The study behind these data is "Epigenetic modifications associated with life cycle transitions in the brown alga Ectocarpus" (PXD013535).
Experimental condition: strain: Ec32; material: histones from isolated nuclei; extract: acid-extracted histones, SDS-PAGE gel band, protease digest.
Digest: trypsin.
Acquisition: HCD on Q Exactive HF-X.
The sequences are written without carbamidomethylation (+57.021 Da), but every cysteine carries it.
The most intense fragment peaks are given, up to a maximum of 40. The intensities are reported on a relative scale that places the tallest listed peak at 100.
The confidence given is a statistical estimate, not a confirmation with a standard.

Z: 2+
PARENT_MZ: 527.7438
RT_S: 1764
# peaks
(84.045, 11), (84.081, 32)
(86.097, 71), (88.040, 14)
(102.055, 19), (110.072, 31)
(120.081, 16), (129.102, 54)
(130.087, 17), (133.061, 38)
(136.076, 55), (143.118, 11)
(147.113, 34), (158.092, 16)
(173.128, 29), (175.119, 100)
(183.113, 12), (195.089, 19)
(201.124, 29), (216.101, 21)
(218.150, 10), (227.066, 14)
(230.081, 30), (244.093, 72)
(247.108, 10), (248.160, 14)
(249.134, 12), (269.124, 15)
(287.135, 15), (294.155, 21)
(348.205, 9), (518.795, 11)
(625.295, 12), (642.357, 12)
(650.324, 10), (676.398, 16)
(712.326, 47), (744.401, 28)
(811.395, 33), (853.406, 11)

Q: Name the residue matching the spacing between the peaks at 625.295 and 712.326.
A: The interval measures 87.031 and matches serine (S), residue mass 87.032.

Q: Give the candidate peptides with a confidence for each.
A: DQVSSYAER
Confidence in the match: 99%

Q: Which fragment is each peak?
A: 175.119 = y1 +R | 625.295 = y5 | 712.326 = y6 +S | 811.395 = y7 +V | 244.093 = b2 +DQ | 158.092 = y1-NH3 | 287.135 = y2-NH3 | 227.066 = b2-NH3 | 88.040 = a1 | 216.101 = a2 | 84.045 = imm E-H2O | 102.055 = imm E | 136.076 = imm Y